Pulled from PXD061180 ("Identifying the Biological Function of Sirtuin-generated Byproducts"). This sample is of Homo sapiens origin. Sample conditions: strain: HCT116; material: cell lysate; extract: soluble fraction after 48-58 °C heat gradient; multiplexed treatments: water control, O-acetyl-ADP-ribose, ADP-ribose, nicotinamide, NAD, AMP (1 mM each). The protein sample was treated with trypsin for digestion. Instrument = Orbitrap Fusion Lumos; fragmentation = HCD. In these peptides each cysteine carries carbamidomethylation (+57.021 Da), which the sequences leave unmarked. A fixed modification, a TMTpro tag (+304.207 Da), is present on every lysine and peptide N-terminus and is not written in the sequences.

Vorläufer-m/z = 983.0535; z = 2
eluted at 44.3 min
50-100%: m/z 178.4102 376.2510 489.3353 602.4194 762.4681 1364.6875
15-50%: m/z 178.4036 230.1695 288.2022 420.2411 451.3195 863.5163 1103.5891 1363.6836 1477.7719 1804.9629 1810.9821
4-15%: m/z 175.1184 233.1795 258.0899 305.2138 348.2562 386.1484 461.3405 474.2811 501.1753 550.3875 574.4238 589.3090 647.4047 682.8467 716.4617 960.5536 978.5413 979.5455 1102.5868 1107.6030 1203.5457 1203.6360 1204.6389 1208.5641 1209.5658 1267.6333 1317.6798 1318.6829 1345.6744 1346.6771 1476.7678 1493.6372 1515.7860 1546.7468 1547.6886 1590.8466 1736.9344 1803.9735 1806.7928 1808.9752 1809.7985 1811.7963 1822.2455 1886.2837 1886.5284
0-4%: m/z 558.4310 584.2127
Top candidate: AILPCQDTPS[Formyl]VK, probability 0.90
Modified residues: formylation on S10; Elemental formula: C74[13C]14H147N17[15N]4O26S; Precursor mass error: +1.3 ppm; Observed mass: 1964.092 Da; Order taken from the database: P4-Q6, P9-S10
Peak annotations:
451.3195 → y1
550.3875 → y2
762.4681 → y4
863.5163 → y5
978.5413 → y6
1363.6836 → y9
1476.7678 → y10
376.2510 → b1
489.3353 → b2
602.4194 → b3
1102.5868 → b7
1203.6360 → b8
647.4047 → y3-18
1345.6744 → y9-18
348.2562 → a1
461.3405 → a2
574.4238 → a3
258.0899 → internal-PC
386.1484 → internal-PCQ
501.1753 → internal-PCQD
305.2138 → cleaved tag
979.5455 → y6 isotope